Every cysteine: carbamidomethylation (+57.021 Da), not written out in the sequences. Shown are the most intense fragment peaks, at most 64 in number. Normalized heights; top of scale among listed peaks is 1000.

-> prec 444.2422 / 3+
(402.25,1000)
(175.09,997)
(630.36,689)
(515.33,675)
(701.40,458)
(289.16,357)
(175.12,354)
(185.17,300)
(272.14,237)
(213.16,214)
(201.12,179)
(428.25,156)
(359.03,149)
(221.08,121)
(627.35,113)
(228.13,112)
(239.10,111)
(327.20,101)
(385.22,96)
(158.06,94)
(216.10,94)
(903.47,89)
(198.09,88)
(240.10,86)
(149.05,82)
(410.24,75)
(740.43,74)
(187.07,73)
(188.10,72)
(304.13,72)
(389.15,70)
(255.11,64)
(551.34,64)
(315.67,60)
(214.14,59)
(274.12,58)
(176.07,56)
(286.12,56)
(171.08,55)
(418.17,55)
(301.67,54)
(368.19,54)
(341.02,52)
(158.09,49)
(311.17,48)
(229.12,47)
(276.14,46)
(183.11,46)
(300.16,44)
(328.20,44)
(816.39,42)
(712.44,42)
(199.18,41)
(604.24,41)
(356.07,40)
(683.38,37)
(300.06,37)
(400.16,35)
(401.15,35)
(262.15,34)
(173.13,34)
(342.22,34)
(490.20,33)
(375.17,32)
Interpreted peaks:
175.12  y1 +R
289.16  y2 +N
402.25  y3 +I
515.33  y4 +I
630.36  y5 +D
701.40  y6 +A
903.47  y7 +W(ox)
213.16  b2 +VL
327.20  b3 +N
428.25  b4 +T
816.39  b7 +W(ox)AD
158.09  y1-NH3
272.14  y2-NH3
385.22  y3-NH3
683.38  y6-H2O
410.24  b4-H2O
185.17  a2
187.07  int(AD)
188.10  int(NT-CO)
198.09  int(NT-H2O)
201.12  int(DI-CO)
216.10  int(NT)
228.13  int(LN)
229.12  int(DI)
274.12  int(W(ox)A)
276.14  int(TW(ox)-CO)
286.12  int(TW(ox)-H2O)
300.16  int(ADI)
304.13  int(TW(ox))
375.17  int(TW(ox)A)
389.15  int(W(ox)AD)
400.16  int(NTW(ox)-H2O)
418.17  int(NTW(ox))
490.20  int(TW(ox)AD)
Putative peptide: VLNTW(ox)ADIINR
Conf.: fairly high, 90%
Chemical formula: C59H95N17O18 | Precursor error: +0.5 ppm | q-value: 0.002 | Observed mass: 1329.705 Da

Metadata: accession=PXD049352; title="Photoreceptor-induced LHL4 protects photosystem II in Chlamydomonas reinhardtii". Sampled organism(s): Chlamydomonas reinhardtii. Cleavage enzyme: trypsin. Acquisition instrument: Orbitrap Exploris 480.